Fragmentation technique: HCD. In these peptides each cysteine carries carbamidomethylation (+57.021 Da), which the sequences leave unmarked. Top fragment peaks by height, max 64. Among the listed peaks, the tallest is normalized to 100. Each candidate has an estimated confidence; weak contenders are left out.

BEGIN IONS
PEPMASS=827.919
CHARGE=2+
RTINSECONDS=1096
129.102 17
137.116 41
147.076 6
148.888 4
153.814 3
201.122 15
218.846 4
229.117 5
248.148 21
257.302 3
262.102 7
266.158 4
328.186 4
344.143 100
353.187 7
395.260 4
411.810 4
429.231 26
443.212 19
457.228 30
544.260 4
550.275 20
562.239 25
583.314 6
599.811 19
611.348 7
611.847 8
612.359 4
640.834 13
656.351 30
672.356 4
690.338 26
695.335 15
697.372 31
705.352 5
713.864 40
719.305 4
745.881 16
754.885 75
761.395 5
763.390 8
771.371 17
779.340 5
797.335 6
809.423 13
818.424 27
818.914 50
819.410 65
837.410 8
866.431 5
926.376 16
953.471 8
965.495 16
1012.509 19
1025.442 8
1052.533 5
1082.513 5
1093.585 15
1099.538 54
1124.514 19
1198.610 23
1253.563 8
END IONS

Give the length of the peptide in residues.
Residues: 15.

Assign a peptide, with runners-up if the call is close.
IDDIVSGHKKKGDDQ
Certainty: 0.99

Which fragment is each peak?
y1 = 147.076, y2 = 262.102, y5 = 562.239, y6 = 690.338, y7 = 818.424, y9 = 1012.509, y10 = 1099.538, y10²⁺ = 550.275, y11 = 1198.610, y11²⁺ = 599.811, y12²⁺ = 656.351, y13²⁺ = 713.864, y14²⁺ = 771.371, b2 = 229.117, b3 = 344.143, b4 = 457.228, b8 = 837.410, b9 = 965.495, b10 = 1093.585, b11²⁺ = 611.348, b13²⁺ = 697.372, b14²⁺ = 754.885, y10-NH3 = 1082.513, y13-NH3²⁺ = 705.352, b14-H2O²⁺ = 745.881, a2 = 201.122, a4 = 429.231, precursor-H2O²⁺ = 818.914, precursor-NH3²⁺ = 819.410, int(HK) = 266.158, int(DIV) = 328.186, int(DDIV) = 443.212, b11²⁺+i = 611.847

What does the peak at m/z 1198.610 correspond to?
The peak at m/z 1198.610 comes from y11, that is, the last 11 residues (VSGHKKKGDDQ), charge 1+.